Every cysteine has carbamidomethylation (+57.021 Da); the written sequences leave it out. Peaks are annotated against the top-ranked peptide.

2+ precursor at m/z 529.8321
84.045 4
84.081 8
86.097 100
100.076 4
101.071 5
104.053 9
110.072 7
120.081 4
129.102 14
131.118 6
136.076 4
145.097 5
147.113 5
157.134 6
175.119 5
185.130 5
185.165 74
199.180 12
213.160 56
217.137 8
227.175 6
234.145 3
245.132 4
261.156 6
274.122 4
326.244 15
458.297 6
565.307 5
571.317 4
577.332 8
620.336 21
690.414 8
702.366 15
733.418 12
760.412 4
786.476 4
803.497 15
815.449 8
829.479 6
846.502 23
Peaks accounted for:
- 147.11: y(1)
- 261.16: y(2)
- 620.34: y(5)
- 733.42: y(6)
- 846.50: y(7)
- 213.16: b(2)
- 326.24: b(3)
- 129.10: y(1)-H2O
- 829.48: y(7)-NH3
- 185.17: a(2)
- 199.18: int LL-CO
- 227.18: int LL
- 84.08: imm. K-NH3
- 86.10: imm. L/I
Likeliest peptide: LVLLSTK(+43.01)NK
How sure: 90%
Other contenders: -
Modified residues: carbamylation on K7
Formula: C47H87N13O14
Monoisotopic mass: 1057.6495 Da
Precursor mass error: +0.1 ppm
Share of listed intensity explained: 69%
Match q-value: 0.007
Protein match: Vitellogenin (NEMVEDRAFT_v1g205229, A7S177)
Location: 337-345
Species: Nematostella vectensis

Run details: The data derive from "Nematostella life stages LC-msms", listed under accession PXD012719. The sample derives from Nematostella vectensis. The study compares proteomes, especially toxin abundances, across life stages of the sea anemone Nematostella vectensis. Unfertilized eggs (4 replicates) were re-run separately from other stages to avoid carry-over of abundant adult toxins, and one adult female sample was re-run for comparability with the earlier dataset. For digestion, trypsin was used. Recorded on Q Exactive. Charge deconvolution was applied to those fragments whose charge was readable.